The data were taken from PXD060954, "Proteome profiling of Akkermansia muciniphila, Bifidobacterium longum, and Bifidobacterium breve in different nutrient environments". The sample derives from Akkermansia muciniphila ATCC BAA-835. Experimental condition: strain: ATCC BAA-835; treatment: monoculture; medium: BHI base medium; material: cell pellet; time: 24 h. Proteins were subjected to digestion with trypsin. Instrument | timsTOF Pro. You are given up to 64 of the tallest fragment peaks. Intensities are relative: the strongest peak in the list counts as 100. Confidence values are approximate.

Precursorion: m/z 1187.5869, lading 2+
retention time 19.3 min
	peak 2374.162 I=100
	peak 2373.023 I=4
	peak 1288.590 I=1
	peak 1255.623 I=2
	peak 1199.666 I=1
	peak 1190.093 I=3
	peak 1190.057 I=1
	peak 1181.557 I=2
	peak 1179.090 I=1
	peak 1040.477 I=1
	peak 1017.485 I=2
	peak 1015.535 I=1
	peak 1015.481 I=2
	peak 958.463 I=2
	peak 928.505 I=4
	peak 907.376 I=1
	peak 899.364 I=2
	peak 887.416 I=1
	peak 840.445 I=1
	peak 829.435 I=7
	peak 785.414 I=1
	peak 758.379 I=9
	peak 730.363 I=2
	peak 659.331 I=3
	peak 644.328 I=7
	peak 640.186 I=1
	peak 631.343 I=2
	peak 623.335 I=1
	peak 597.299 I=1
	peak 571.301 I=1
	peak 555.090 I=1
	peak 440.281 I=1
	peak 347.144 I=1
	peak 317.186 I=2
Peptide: ATGTASGIAVVSAIC(+57.02)GAENPETAAR
Posterior probability: 0.99
Mods: carbamidomethylation on C15; Chemical formula: C97H164N30O37S; Calculated mass: 2373.1594 Da; Precursor mass error: -0.1 ppm; Matched intensity: 83%; Bond coverage: 13 of 24; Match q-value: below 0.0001; Protein's organism: Akkermansia muciniphila; Order not shown by the fragments: A1-I8, P20-T22, A23-R25
What each peak is: precursor 2374.162 | y7 758.379 | b10 829.435 | y6 644.328 | b11 928.505 | b8 659.331 | b9 730.363 | y9 958.463 | y10 1015.481 | y3 317.186 | b12 1015.535 | y12 1288.590 | y8 887.416 | b14 1199.666 | precursor-17^2 1179.090